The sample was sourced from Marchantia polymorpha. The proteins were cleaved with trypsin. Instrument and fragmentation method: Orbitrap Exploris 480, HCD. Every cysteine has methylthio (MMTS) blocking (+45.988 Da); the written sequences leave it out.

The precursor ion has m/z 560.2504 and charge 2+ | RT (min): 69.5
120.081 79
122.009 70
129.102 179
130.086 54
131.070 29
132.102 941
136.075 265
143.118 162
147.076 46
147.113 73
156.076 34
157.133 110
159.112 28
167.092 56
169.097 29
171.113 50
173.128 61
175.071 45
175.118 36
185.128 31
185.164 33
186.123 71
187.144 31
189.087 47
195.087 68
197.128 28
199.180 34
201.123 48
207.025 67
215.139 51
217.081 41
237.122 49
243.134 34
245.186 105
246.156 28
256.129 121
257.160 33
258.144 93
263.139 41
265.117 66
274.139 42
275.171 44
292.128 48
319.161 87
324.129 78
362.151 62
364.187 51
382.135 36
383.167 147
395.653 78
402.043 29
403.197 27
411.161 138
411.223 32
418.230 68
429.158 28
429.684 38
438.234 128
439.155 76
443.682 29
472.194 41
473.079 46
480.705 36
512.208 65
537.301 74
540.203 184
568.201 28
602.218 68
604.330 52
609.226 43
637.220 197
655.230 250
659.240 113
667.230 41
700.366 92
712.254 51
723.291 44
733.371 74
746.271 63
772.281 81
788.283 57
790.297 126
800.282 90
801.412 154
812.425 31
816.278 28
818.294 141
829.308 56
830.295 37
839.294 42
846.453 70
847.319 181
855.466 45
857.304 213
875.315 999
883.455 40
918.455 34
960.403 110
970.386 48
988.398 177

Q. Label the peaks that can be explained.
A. 132.102 = y1, 245.186 = y2, 217.081 = b2, 411.161 = b4, 540.203 = b5, 655.230 = b6, 818.294 = b7, 875.315 = b8, 988.398 = b9, 637.220 = b6-H2O, 800.282 = b7-H2O, 857.304 = b8-H2O, 429.158 = b8-H2O²⁺, 970.386 = b9-H2O, 189.087 = a2, 383.167 = a4, 512.208 = a5, 790.297 = a7, 847.319 = a8, 960.403 = a9, 143.118 = internal GL-CO, 167.092 = internal GH-CO, 171.113 = internal GL, 195.087 = internal GH, 324.129 = internal EGH, 382.135 = internal HED, 439.155 = internal GHED, 136.075 = immonium Y

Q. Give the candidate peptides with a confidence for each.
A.
1. SEGHEDYGLL 0.99

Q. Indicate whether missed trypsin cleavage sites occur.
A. None present.

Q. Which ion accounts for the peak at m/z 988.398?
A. The ion b9 gives the peak at m/z 988.398; it corresponds to the first 9 residues (SEGHEDYGL), charge 1+.